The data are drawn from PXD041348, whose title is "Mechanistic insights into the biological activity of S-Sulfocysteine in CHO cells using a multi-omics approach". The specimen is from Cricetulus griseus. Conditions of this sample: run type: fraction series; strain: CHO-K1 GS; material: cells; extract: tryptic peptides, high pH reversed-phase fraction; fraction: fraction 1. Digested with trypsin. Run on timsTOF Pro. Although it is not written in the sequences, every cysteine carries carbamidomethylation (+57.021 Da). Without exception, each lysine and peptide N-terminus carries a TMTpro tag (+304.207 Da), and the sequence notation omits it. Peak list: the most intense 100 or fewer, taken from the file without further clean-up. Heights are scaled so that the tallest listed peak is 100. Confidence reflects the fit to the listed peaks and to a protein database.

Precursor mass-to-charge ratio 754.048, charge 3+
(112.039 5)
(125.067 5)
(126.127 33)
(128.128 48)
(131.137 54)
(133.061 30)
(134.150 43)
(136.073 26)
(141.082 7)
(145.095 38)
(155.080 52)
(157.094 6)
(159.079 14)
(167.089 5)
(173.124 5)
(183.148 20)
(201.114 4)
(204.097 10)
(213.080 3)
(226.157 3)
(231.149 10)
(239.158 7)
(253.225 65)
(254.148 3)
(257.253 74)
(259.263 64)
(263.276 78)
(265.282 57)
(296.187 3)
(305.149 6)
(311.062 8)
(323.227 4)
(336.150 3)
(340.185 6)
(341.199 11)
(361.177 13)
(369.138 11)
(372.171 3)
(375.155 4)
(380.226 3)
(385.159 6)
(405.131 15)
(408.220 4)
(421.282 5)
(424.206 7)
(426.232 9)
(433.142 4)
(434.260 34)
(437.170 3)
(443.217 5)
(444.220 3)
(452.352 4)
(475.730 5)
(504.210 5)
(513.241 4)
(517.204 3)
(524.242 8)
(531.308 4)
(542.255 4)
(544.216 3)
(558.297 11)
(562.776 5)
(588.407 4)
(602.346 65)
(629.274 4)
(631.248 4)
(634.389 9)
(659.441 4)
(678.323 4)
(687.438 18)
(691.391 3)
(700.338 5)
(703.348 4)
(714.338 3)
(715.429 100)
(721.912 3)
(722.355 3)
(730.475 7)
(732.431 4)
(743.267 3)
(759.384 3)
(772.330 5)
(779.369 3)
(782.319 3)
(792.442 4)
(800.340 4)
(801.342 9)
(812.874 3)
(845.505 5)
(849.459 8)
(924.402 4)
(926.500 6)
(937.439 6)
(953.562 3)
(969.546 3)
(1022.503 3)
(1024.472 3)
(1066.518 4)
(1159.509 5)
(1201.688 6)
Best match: EPALPLESDSGNTSPGVTAN
Reliability: doubtful, 25%
Observed mass: 2259.122 Da
Annotation: 126.127 = tag reporter | 128.128 = tag reporter | 131.137 = tag reporter | 134.150 = tag reporter | 204.097 = y2 | 254.148 = PGV internal | 305.149 = y3 | 340.185 = PLE internal | 426.232 = PGVTA internal | 434.260 = b1 | 443.217 = y5-H2O | 531.308 = b2 | 558.297 = y6 | 602.346 = b3 | 629.274 = PLESDS internal | 687.438 = a4 | 715.429 = b4